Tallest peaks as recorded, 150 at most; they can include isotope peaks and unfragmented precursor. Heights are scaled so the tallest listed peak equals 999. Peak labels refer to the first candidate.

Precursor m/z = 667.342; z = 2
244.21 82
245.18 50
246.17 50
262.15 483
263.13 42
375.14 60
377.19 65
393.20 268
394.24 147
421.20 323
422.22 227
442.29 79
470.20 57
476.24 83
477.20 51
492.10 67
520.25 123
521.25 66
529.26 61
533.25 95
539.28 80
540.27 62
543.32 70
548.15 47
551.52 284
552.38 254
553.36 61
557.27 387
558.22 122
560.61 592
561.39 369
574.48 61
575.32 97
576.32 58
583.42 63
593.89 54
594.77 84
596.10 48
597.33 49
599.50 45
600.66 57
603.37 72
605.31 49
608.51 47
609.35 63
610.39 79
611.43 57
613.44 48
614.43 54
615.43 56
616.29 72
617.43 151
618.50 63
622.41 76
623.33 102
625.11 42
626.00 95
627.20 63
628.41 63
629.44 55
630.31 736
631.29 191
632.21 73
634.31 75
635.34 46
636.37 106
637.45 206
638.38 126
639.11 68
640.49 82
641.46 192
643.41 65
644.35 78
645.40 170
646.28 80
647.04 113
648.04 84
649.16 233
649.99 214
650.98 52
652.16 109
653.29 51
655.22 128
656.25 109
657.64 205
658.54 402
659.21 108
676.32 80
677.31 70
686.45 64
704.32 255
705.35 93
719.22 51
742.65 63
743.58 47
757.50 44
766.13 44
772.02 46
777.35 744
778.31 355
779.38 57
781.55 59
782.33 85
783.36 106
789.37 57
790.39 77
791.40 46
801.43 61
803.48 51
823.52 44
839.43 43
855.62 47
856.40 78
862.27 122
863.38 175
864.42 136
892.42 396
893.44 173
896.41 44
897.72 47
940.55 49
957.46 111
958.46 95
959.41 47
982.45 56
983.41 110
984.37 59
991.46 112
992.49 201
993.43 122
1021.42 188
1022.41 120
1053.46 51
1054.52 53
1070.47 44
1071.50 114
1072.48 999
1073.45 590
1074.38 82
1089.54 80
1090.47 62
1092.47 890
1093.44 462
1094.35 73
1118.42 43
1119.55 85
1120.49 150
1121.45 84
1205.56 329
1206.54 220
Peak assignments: 262.15 y2 +SR | 377.19 y3 +D | 476.24 y4 +V | 533.25 y5 +G | 630.31 y6 +P | 777.35 y7 +F | 892.42 y8 +D | 1021.42 y9 +E | 1092.47 y10 +A | 1205.56 y11 +I | 442.29 b4 | 557.27 b5 +D | 704.32 b6 +F | 801.43 b7 +P | 957.46 b9 +GV | 1072.48 b10 +D | 539.28 b5-H2O | 783.36 b7-H2O | 940.55 b9-NH3 | 1054.52 b10-H2O | 529.26 a5 | 676.32 a6 | 658.54 precursor-H2O(2+) | 558.22 b5+i | 631.29 y6+i | 705.35 b6+i | 778.31 y7+i | 893.44 y8+i | 1022.41 y9+i | 1073.45 b10+i | 1093.44 y10+i | 1206.54 y11+i
Proposed sequence: KIAEDFPGVDSR, probability 0.99
Formula: C58H92N16O20
Monoisotopic mass: 1332.6674 Da
Share of listed intensity explained: 44%
Bond coverage: 10 of 11
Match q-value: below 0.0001
Protein: Stromelysin-1 (Mmp3, P28862)
Position in protein: 425-436

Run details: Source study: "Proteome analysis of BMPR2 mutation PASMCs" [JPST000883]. In terms of species, the sample is from Mus musculus. Experimental condition: material: pulmonary artery smooth muscle cells; genotype: BMPR2 mutant, PERK conditional knockout; treatment: hypoxia. Enzyme: trypsin. Instrument of acquisition: Orbitrap Fusion ETD. Fragment masses are of low resolution, good to about 0.5 m/z.